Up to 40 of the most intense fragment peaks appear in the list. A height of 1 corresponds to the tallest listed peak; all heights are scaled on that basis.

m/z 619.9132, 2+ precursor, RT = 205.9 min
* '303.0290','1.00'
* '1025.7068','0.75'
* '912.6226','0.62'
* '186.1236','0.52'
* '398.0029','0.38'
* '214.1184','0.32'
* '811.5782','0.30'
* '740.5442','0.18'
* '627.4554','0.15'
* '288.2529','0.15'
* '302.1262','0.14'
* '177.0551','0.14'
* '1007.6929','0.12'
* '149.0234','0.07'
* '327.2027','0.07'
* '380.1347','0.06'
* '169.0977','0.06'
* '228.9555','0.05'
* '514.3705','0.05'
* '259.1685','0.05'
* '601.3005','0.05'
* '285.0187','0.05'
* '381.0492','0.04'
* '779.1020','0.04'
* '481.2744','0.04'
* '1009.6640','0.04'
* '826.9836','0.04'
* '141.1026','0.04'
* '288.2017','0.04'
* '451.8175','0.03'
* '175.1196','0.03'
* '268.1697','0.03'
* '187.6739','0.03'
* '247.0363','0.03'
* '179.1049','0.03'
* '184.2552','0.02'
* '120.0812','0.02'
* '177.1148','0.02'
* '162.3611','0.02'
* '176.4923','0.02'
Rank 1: NVLTAILLLLR [0.99]
Modified residues: none
Calculated monoisotopic mass: 1237.8122 Da
Share of listed intensity explained: 55%
Cleavages seen: 8 of 10
Neutral mass: 1237.812 Da
Residues the ladder does not order: N1-V2
Explained peaks: y9 at 1025.7068, y8 at 912.6226, a2 at 186.1236, b2 at 214.1184, y7 at 811.5782, y6 at 740.5442, y5 at 627.4554, y9-H2O at 1007.6929, b3 at 327.2027, y4 at 514.3705, b5-H2O at 481.2744, y2 at 288.2017, y1 at 175.1196

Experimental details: This sample is of Homo sapiens origin. Digestion was done with trypsin. Fragmentation by HCD.